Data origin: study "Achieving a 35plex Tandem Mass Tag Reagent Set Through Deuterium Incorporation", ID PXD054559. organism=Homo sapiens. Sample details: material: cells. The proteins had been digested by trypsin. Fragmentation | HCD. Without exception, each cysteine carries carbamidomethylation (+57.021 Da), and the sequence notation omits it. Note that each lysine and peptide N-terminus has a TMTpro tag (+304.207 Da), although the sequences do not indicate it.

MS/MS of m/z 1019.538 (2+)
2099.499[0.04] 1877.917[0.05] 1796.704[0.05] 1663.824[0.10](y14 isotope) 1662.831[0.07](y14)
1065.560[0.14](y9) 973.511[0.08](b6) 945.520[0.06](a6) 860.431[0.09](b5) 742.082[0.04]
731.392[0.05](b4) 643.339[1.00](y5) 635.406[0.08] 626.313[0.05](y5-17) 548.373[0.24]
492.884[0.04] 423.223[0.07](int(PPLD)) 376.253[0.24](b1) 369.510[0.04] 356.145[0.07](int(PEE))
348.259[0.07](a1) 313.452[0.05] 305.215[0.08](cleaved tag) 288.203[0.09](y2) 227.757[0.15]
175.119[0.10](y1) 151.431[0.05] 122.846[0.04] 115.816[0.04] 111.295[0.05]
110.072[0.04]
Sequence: APEEELPPLDPEEIR
Confidence in the match: 0.99
Not ruled out: none close
Monoisotopic mass: 2037.0591 Da | Explained intensity: 70% | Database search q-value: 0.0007 | Protein match: Ribonucleoprotein PTB-binding 1 (RAVER1, Q8IY67) | Residues whose order the peaks leave open: P2-E4, P7-D10, P11-E13